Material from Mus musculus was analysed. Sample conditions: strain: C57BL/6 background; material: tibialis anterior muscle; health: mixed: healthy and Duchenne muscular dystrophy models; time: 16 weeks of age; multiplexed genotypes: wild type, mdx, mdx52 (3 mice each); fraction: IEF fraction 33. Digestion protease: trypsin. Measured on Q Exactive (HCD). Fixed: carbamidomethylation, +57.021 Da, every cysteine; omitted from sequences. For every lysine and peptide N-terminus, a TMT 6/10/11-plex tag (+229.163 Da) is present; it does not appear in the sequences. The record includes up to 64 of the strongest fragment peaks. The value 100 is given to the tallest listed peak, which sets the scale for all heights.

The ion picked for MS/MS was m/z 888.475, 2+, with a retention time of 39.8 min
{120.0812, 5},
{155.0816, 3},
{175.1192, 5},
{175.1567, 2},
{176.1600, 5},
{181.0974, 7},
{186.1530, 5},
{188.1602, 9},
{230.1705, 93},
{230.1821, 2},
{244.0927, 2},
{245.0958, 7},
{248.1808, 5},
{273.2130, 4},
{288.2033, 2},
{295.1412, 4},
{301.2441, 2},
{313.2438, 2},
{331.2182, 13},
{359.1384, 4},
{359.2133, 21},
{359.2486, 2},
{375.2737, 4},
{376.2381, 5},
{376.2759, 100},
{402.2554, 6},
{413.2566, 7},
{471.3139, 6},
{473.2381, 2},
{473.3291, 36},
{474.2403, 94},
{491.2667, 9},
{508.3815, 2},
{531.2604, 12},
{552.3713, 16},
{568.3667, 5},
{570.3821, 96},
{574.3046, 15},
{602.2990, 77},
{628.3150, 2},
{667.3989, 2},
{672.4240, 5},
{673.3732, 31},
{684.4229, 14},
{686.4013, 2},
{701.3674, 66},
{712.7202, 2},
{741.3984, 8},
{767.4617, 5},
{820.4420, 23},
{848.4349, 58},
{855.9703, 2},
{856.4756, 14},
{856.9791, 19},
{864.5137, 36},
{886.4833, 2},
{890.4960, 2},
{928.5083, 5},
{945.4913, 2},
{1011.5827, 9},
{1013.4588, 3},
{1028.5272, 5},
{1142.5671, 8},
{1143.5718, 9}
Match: EDQVFPM(+15.99)NPPK
Assignment confidence: 99%
Other contenders: none found
Intensity explained: 86% | Bond coverage: 10 of 10 | Species: Mus musculus | Measured neutral mass: 1774.935 Da | Order taken from the database: none
Identified fragments: 376.2759 y1, 473.3291 y2, 570.3821 y3, 684.4229 y4, 928.5083 y6, 359.2133 b1, 474.2403 b2, 602.2990 b3, 701.3674 b4, 848.4349 b5, 945.4913 b6, 359.2486 y1-NH3, 552.3713 y3-H2O, 667.3989 y4-NH3, 767.4617 y5-CH4SO, 864.5137 y6-CH4SO, 1011.5827 y7-CH4SO, 1028.5272 b7-CH4SO, 1142.5671 b8-CH4SO, 331.2182 a1, 574.3046 a3, 673.3732 a4, 820.4420 a5, 856.4756 prec-CH4SO++, 244.0927 internal DQ, 245.0958 internal PM(+15.99), 359.1384 internal PM(+15.99)N, 120.0812 immonium F, 230.1705 intact tag, 856.9791 prec-CH4SO++ isotope, 1143.5718 b8-CH4SO isotope